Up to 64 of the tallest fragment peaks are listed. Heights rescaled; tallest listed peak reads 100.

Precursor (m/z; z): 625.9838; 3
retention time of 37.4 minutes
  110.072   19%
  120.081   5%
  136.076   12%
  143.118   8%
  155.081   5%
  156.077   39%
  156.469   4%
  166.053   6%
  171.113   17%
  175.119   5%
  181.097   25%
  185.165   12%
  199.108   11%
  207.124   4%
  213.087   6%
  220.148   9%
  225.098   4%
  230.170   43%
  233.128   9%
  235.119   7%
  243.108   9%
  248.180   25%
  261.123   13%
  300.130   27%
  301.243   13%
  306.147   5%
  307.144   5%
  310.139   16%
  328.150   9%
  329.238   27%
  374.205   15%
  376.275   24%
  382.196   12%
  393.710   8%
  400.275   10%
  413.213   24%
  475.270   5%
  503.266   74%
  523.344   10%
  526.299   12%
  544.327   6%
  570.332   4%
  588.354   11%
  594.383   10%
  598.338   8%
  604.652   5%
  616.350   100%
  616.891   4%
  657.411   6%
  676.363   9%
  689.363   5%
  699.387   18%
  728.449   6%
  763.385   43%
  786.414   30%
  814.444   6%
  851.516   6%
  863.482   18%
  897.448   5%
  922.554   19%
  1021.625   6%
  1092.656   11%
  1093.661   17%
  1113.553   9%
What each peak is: 156.08 -> y1 +H, 243.11 -> y2 +S, 300.13 -> y3 +G, 413.21 -> y4 +L, 526.30 -> y5 +L, 689.36 -> y6 +Y, 786.41 -> y7 +P, 393.71 -> y7^2+, 1113.55 -> y10 +PTE, 503.27 -> b3 +(+229.16)-GSE, 616.35 -> b4 +I, 763.39 -> b5 +M(+15.99), 225.10 -> y2-H2O, 897.45 -> y8-H2O, 598.34 -> b4-H2O, 699.39 -> b5-CH4SO, 475.27 -> a3, 588.35 -> a4, 604.65 -> parent-CH4SO^3+, 143.12 -> internal LG-CO, 171.11 -> internal LG, 181.10 -> internal PT-H2O, 199.11 -> internal PT, 233.13 -> internal PY-CO, 261.12 -> internal PY, 310.14 -> internal PTE-H2O, 328.15 -> internal PTE, 374.21 -> internal PYL, 110.07 -> imm(H), 136.08 -> imm(Y), 230.17 -> cleaved tag
Peptide: (+229.16)-GSEIM(+15.99)PTEPYLLGSH 0.99
Modified residues: a TMT 6/10/11-plex tag on the N-terminus and oxidation on M5
Molecular formula: C80[13C]4H131N18[15N]O27S
Explained intensity: 66%
From protein: Adenylyl-sulfate reductase subunit alpha (DQK91_00230, A0A6P1ZPA3)
Location: 404-418
Peptide ends: one end was not made by the enzyme

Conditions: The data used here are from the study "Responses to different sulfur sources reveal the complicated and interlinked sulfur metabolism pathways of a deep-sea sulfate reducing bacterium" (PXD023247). The sample was sourced from Oceanidesulfovibrio marinus. The digest was prepared with trypsin. MS/MS on Q Exactive Plus, fragmentation by HCD.